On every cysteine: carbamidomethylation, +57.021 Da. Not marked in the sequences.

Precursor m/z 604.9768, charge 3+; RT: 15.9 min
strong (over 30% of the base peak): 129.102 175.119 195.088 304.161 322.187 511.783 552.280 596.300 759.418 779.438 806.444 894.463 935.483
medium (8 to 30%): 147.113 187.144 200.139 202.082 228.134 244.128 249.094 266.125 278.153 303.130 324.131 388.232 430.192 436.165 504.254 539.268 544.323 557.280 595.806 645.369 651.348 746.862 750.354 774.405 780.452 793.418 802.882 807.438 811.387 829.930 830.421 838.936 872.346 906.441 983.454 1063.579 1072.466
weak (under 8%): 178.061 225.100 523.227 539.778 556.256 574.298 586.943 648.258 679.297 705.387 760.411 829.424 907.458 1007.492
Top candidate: HQAGEQVKETTQTVTR
Est. probability: 90%
Modified residues: none; Elemental formula: C74H125N25O28; Calculated monoisotopic mass: 1811.9126 Da; Share of listed intensity explained: 25%; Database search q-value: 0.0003; Order not shown by the fragments: H1-Q2, A3-E5, Q6-V7, T11-T15
Ions assigned: 175.119 -> y1, 705.387 -> y6, 806.444 -> y7, 935.483 -> y8, 1063.579 -> y9, 774.405 -> y14++, 266.125 -> b2, 523.227 -> b5, 750.354 -> b7, 1007.492 -> b9, 504.254 -> b9++, 829.424 -> y15-H2O++, 829.930 -> y15-NH3++, 596.300 -> b11-H2O++, 811.387 -> b15-NH3++
Another precursor seems to contribute: GHEIAVHSISHNDDER [z=3] - 195.088 -> b2, 304.161 -> y2, 324.131 -> b3, 648.258 -> y5, 872.346 -> y7, 1072.466 -> y9

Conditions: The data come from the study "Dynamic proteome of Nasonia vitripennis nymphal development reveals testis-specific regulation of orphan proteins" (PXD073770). The sample originates from Nasonia vitripennis. Peptides were generated by digestion with trypsin. Data were collected on Q Exactive HF.